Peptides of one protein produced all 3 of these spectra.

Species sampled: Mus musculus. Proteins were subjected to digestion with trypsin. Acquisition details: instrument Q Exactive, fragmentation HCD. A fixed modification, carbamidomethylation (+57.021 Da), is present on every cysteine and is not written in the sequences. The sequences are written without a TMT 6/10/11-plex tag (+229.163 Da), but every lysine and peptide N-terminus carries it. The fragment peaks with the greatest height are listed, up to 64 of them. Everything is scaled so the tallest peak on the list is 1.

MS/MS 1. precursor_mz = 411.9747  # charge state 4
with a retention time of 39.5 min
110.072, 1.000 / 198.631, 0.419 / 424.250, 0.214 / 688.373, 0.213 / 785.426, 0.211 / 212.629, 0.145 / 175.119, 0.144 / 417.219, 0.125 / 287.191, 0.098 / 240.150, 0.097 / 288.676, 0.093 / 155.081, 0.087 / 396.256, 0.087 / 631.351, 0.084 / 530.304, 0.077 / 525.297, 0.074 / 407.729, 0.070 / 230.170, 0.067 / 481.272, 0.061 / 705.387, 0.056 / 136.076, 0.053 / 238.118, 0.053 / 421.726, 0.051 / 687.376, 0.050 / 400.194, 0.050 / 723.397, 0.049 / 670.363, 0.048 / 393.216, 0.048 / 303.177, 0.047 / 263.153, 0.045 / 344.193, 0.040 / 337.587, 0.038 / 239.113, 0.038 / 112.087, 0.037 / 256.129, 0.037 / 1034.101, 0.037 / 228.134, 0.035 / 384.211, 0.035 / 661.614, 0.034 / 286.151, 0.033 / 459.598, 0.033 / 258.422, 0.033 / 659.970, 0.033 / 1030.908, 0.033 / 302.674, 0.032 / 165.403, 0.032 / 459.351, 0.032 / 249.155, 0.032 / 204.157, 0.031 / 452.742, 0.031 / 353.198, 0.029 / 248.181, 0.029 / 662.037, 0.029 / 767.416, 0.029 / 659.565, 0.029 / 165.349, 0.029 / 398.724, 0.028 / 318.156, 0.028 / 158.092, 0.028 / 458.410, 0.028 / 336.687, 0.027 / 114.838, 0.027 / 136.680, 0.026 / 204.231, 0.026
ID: GHTPTHPGTLNQR (0.99)
Assignments:
- y1, 175.119
- y2, 303.177
- y3, 417.219
- y4, 530.304
- y5, 631.351
- y6, 688.373
- y7, 785.426
- y7(2+), 393.216
- b1, 287.191
- b2, 424.250
- b2(2+), 212.629
- b3, 525.297
- b3(2+), 263.153
- b5, 723.397
- y1-NH3, 158.092
- y2-NH3, 286.151
- y3-NH3, 400.194
- y6-H2O, 670.363
- y7-H2O, 767.416
- y7-H2O(2+), 384.211
- y8-H2O(2+), 452.742
- b4-H2O(2+), 302.674
- b5-H2O, 705.387
- b5-H2O(2+), 353.198
- b6-H2O(2+), 421.726
- a2, 396.256
- int(PG), 155.081
- int(LN), 228.134
- int(PGT-H2O), 238.118
- int(HT), 239.113
- int(PGT), 256.129
- imm(H), 110.072
- imm(R-NH3), 112.087
- cleaved tag, 230.170

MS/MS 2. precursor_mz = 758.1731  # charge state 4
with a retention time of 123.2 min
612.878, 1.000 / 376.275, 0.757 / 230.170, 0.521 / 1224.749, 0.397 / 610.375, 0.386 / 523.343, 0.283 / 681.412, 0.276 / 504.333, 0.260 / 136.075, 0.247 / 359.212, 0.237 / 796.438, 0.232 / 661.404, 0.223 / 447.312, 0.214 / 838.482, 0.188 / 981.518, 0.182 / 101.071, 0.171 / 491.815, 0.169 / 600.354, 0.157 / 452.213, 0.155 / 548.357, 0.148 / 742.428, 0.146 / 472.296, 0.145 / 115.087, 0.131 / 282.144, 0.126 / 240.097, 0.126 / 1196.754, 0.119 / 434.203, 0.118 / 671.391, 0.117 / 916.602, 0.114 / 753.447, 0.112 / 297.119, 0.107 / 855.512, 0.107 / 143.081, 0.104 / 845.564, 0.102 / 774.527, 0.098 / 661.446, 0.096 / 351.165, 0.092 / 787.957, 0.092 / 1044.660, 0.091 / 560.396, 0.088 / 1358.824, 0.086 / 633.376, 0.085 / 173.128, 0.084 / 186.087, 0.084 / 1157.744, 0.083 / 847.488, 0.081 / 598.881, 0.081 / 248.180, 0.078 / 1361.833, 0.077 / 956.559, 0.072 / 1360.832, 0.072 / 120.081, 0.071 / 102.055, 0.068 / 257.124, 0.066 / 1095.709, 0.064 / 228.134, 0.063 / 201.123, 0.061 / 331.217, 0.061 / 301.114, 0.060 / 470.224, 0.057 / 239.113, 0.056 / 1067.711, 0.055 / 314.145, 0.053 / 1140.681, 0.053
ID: LRSPVISIEPPSSTVQQGQDASFK (0.99)
Assignments:
- y1, 376.275
- y2, 523.343
- y3, 610.375
- y4, 681.412
- y5, 796.438
- y7, 981.518
- b7(2+), 491.815
- b8, 1095.709
- b8(2+), 548.357
- b9, 1224.749
- b9(2+), 612.878
- b10(2+), 661.404
- b12(2+), 753.447
- b14(2+), 847.488
- b13-H2O(2+), 787.957
- b14-H2O(2+), 838.482
- a8, 1067.711
- a9, 1196.754
- int(IS-CO), 173.128
- int(QG), 186.087
- int(IS), 201.123
- int(VQ), 228.134
- int(QQ), 257.124
- int(PPS), 282.144
- int(GQD), 301.114
- int(QQG), 314.145
- int(PPSST), 470.224
- imm(Q), 101.071
- imm(E), 102.055
- imm(F), 120.081
- cleaved tag, 230.170

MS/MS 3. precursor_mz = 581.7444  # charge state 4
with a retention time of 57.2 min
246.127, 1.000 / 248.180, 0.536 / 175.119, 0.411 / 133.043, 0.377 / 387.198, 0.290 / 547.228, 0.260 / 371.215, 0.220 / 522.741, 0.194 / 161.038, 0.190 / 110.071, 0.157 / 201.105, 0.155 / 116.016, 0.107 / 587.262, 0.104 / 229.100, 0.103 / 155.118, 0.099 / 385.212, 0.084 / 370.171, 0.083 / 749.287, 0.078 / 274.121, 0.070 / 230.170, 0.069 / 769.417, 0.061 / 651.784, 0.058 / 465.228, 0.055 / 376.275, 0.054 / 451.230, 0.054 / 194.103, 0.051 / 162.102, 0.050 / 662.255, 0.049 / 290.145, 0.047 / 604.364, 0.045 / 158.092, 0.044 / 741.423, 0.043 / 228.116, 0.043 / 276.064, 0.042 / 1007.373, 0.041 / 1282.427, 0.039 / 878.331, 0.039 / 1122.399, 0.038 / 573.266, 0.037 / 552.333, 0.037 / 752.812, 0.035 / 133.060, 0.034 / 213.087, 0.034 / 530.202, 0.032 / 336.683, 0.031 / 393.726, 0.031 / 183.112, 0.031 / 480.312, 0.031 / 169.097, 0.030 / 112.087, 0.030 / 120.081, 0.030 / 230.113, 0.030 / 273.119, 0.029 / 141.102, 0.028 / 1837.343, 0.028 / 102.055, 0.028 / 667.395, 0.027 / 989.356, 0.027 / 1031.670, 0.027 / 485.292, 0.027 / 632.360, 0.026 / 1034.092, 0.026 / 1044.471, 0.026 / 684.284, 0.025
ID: CIPASFHCDEESDCPDR (0.99)
Assignments:
- y1, 175.119
- y2, 290.145
- y3, 387.198
- y3(2+), 194.103
- y4, 547.228
- y4(2+), 274.121
- y5, 662.255
- y6, 749.287
- y7, 878.331
- y8, 1007.373
- y9, 1122.399
- y10, 1282.427
- y1-NH3, 158.092
- y2-NH3, 273.119
- y3-NH3, 370.171
- y4-NH3, 530.202
- y8-H2O, 989.356
- imm(E), 102.055
- imm(H), 110.071
- imm(R-NH3), 112.087
- imm(F), 120.081
- imm(C(cam)), 133.043
- cleaved tag, 230.170

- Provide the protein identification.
  Basement membrane-specific heparan sulfate proteoglycan core protein (Hspg2, Q05793).